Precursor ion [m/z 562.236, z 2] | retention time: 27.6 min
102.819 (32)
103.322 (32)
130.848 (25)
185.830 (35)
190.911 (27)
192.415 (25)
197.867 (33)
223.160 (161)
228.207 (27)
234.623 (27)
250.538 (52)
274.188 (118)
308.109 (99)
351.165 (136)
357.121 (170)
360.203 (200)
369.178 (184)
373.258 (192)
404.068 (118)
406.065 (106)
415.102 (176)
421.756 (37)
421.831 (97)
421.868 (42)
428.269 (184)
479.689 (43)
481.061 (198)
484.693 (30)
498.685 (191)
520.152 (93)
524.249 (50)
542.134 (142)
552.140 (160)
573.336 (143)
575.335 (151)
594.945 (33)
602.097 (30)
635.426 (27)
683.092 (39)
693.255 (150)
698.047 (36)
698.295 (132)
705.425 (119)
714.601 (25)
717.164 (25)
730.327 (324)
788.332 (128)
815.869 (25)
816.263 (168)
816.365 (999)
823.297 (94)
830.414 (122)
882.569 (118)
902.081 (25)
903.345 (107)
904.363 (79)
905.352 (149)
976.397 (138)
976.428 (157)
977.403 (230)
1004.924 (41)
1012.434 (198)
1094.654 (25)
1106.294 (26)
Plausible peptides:
1) FC[Carbamidomethyl]Y[Phospho]EAVVR, probability 99%
Modifications: carbamidomethylation on C2 and phosphorylation on Y3 | Chemical formula: C47H71N12O16PS | Theoretical neutral mass: 1122.4569 Da | Intensity explained: 23% | Protein: Tyrosine-protein phosphatase non-receptor type 23 (PTPN23, Q9H3S7) | Position in protein: 1444-1451 | Protein's organism: Homo sapiens
Peak labels:
274.188,y2
373.258,y3
573.336,y5
816.365,y6
976.397,y7
308.109,b2

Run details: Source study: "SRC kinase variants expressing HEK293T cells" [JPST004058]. The sample is from Homo sapiens. Sample conditions: strain: HEK293T; material: cell lysate; extract: TiO2 phosphopeptide enrichment. Enzyme: trypsin.